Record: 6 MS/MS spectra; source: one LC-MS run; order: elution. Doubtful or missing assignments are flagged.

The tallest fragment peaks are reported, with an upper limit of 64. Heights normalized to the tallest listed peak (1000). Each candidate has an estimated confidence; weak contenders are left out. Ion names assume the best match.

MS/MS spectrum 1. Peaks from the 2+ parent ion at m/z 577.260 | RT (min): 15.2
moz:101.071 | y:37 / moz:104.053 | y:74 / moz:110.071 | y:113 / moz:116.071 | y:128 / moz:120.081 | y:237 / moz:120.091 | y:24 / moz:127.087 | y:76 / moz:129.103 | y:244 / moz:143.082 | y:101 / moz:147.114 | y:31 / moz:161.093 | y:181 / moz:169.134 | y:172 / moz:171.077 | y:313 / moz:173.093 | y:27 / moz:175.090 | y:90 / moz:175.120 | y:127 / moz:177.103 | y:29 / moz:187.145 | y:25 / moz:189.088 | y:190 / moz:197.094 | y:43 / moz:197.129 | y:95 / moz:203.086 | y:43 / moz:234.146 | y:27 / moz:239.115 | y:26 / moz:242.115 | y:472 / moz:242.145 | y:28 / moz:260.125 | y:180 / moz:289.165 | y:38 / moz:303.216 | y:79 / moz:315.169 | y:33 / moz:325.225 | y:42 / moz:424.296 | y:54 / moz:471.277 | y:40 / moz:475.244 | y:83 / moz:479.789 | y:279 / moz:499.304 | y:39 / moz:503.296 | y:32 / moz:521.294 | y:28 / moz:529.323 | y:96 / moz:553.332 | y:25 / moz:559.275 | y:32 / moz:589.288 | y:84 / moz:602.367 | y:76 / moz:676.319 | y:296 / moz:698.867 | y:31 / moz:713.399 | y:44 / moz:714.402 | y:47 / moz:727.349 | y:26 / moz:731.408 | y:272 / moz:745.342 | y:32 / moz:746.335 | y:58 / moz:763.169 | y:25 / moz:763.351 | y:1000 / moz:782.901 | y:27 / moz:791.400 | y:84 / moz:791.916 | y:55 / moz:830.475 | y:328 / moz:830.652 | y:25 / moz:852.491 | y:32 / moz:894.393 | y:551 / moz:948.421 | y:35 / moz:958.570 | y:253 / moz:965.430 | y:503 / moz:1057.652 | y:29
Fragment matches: 175.120 [y_1 +R], 289.165 [y_2 +N], 475.244 [y_3 +W], 589.288 [y_4 +N], 676.319 [y_5 +S], 763.351 [y_6 +S], 894.393 [y_7 +M], 965.430 [y_8 +A], 189.088 [b_2 +ST], 260.125 [b_3 +A], 745.342 [y_6-H2O], 171.077 [b_2-H2O], 242.115 [b_3-H2O], 161.093 [a_2], 173.093 [TA internal], 175.090 [AM-CO internal], 203.086 [AM internal], 104.053 [immonium M]
Peptide matches:
1. STAMSSNWNR, probability 99%
Modifications: none; Explained intensity: 54%

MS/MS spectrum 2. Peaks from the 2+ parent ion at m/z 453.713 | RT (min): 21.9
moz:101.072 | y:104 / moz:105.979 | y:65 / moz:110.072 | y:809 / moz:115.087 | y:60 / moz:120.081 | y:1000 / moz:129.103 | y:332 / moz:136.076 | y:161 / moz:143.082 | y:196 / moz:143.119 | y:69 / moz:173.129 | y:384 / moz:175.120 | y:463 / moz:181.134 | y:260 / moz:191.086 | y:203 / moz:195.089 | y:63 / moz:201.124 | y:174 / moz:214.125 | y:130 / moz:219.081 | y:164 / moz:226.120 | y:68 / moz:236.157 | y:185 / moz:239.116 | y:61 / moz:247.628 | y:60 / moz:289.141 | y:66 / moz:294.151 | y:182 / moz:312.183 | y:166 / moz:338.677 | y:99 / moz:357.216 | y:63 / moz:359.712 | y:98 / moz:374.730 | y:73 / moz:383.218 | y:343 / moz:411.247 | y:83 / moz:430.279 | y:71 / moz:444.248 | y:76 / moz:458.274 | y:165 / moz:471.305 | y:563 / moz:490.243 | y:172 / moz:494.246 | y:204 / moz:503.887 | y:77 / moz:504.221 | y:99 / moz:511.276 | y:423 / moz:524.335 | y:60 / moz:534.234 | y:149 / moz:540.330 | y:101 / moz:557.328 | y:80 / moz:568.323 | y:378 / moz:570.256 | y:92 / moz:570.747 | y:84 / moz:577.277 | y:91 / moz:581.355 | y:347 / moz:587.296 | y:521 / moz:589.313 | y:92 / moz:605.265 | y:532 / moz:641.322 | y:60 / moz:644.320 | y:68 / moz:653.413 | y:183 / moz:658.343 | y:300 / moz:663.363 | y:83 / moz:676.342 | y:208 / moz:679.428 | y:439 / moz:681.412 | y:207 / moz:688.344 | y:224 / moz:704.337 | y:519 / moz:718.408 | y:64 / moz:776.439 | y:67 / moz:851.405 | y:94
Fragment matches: 175.120 [y_1 +R], 490.243 [y_3 +WE], 587.296 [y_4 +P], 294.151 [y_4++], 688.344 [y_5 +T], 219.081 [b_2 +SM], 191.086 [a_2]
Peptide matches:
1. SMTPWER, probability 90%
Modifications: none; Explained intensity: 15%

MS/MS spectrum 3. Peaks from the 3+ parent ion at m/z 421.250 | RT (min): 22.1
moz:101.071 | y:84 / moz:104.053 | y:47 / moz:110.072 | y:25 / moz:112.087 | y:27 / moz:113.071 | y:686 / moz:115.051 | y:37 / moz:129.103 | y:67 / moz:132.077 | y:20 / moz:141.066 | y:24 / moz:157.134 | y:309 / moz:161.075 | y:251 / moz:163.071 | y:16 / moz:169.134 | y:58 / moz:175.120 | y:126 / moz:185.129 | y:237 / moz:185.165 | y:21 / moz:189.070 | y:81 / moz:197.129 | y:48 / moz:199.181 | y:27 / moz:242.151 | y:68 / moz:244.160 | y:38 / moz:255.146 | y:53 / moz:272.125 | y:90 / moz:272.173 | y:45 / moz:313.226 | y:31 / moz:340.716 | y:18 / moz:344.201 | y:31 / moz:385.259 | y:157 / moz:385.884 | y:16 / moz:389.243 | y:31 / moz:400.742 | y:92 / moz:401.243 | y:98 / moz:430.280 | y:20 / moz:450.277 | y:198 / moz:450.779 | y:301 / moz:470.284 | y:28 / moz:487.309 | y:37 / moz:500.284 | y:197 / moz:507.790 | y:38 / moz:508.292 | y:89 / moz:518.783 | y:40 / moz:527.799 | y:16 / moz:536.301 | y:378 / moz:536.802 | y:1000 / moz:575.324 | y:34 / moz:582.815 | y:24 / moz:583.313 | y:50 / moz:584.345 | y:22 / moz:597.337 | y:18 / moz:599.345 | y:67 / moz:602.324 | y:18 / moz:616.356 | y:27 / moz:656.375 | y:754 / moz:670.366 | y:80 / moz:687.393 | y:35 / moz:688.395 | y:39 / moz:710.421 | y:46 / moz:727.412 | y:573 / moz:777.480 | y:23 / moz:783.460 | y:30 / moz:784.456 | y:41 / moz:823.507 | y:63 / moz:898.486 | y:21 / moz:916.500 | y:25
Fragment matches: 597.337 [y_5], 710.421 [y_6 +L], 823.507 [y_7 +L], 115.051 [b_2 +GG], 129.103 [y_1-H2O], 101.071 [immonium Q], 110.072 [immonium H]
Peptide matches:
1. GGQPVLLEAHLK, probability 90%
Modifications: none; Explained intensity: 5%
Apparently also in the isolation window: IAGVDLPR (2+), giving 175.120 [y_1], 185.129 [b_2], 242.151 [b_3], 272.173 [y_2], 385.259 [y_3], 500.284 [y_4], 656.375 [y_6], 727.412 [y_7]

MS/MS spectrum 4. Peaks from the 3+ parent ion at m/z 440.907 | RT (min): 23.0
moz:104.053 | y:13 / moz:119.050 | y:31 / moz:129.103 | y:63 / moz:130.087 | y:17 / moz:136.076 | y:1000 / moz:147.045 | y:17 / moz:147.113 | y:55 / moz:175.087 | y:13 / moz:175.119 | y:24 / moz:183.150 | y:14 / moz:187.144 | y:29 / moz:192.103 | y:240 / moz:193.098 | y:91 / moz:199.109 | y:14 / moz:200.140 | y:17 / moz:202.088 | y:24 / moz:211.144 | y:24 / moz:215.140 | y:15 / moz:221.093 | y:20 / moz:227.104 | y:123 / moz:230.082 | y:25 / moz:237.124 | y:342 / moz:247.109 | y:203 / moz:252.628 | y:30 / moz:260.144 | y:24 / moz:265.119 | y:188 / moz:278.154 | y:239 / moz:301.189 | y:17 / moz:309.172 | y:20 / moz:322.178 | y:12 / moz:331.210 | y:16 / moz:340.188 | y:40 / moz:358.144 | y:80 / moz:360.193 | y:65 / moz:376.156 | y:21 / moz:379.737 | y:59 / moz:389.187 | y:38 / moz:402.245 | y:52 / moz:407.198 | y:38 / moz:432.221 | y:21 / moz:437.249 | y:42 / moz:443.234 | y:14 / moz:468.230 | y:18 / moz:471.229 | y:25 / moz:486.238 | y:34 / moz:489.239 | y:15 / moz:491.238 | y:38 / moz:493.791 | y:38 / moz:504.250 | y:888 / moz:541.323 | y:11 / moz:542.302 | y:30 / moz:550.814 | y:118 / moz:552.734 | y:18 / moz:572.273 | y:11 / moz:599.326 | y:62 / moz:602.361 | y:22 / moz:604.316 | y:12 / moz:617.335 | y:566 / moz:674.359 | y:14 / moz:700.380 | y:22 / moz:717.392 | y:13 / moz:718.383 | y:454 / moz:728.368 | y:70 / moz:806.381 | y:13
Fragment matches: -
Peptide matches: no confident match

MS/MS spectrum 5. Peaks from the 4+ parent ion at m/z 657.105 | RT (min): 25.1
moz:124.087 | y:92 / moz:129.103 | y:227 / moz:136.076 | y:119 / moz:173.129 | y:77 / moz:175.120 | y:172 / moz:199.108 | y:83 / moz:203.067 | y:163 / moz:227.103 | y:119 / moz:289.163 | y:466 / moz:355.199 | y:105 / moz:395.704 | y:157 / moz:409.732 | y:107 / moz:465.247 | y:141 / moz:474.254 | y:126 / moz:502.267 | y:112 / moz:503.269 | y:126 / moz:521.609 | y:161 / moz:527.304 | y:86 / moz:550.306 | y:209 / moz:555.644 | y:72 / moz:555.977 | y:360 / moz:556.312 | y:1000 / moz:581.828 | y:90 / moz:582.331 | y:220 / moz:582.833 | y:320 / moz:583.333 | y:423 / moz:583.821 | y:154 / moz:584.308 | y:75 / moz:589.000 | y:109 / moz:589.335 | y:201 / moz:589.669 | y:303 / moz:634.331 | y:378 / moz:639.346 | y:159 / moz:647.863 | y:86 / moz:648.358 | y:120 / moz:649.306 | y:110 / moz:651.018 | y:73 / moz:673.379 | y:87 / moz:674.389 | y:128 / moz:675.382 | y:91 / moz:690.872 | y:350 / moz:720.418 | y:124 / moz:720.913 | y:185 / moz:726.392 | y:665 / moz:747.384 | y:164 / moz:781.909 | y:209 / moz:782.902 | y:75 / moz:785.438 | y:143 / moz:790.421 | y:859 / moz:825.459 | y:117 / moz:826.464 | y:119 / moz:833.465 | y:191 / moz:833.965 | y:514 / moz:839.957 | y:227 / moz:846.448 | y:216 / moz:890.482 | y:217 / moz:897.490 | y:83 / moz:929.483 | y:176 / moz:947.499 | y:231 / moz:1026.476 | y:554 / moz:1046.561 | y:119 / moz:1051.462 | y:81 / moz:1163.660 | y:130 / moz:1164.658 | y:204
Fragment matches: 175.120 [y_1 +R], 634.331 [y_10++], 690.872 [y_11++ +L], 726.392 [y_12++ +A], 790.421 [y_13++ +Q], 839.957 [y_14++ +V], 890.482 [y_15++ +T], 747.384 [b_6], 846.448 [b_7 +V], 947.499 [b_8 +T], 474.254 [b_8++], 1046.561 [b_9 +V], 781.909 [y_13-NH3++], 929.483 [b_8-H2O], 465.247 [b_8-H2O++], 136.076 [immonium Y]
Peptide matches:
1. YLREQGVTVQALTHEVVRNEQR, probability 90%
Modifications: none; Explained intensity: 33%

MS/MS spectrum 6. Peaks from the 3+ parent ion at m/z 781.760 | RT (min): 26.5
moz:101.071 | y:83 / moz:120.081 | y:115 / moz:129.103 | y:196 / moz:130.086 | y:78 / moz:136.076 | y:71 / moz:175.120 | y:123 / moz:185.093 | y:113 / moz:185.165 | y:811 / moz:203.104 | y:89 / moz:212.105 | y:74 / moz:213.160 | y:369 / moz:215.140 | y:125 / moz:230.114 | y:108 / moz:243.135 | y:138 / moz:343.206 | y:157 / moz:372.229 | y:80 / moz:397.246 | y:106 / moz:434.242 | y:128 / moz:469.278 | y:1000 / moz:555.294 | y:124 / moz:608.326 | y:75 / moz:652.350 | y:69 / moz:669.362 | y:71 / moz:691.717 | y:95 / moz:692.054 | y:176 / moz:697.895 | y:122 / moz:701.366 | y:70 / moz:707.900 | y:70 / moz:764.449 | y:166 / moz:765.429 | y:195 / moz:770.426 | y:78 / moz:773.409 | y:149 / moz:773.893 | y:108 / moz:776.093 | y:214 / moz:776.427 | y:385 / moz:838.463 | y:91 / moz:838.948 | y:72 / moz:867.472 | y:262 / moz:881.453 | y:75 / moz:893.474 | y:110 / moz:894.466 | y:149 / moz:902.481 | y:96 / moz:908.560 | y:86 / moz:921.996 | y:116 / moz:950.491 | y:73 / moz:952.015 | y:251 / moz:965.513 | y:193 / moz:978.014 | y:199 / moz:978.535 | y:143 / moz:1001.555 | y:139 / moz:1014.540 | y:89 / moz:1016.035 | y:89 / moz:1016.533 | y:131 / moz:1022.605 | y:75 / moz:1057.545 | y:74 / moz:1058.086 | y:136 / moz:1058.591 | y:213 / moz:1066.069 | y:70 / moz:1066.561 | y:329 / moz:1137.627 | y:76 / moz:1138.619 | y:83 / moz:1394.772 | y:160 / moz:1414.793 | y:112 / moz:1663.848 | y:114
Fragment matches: 372.229 [y_4], 469.278 [y_5 +P], 908.560 [y_9], 1022.605 [y_10 +N], 1137.627 [y_11 +D], 213.160 [b_2 +VI], 881.453 [b_16++], 129.103 [y_1-H2O], 130.086 [y_1-NH3], 1057.545 [y_20-NH3++], 397.246 [b_4-H2O], 978.014 [b_18-NH3++], 185.165 [a_2], 136.076 [immonium Y]
Peptide matches:
1. VITTSGEELYIDNPTKIPPAGK, probability 90%
Modifications: none; Explained intensity: 33%

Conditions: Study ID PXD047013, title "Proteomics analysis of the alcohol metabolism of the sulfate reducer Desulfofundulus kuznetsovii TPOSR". Sample origin: Desulfofundulus sp. TPOSR. Sample conditions: strain: TPOSR (DSM 110707); genome: GCF_011393055.1; material: cells; treatment: lactate (20 mM) as electron donor; time: mid-exponential phase. The proteins underwent trypsin digestion. MS2 spectra: HCD, acquired on Orbitrap Exploris 480.